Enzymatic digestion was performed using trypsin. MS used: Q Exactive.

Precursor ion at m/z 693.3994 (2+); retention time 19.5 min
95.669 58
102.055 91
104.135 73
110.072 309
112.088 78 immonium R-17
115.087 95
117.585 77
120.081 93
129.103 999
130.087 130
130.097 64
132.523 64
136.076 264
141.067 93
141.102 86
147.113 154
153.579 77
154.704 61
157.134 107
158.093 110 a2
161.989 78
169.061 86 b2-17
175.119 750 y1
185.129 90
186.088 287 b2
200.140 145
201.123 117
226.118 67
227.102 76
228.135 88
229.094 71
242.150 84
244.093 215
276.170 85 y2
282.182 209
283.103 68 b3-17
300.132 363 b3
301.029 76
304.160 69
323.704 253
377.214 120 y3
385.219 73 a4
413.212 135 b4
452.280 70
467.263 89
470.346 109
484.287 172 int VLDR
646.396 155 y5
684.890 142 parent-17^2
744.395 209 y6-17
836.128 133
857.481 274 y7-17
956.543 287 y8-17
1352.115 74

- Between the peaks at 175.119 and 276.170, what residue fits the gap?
  It works out to 101.051, which fits threonine (T) (residue mass 101.048).

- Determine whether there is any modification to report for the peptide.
  Negative.

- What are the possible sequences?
  1) ANNLVLDRITTR (firm)

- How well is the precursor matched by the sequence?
  A theoretical m/z of 693.3966 puts the error at +4.0 ppm.

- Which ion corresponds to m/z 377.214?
  That peak, m/z 377.214, is y3: the last 3 residues (TTR), charge 1+.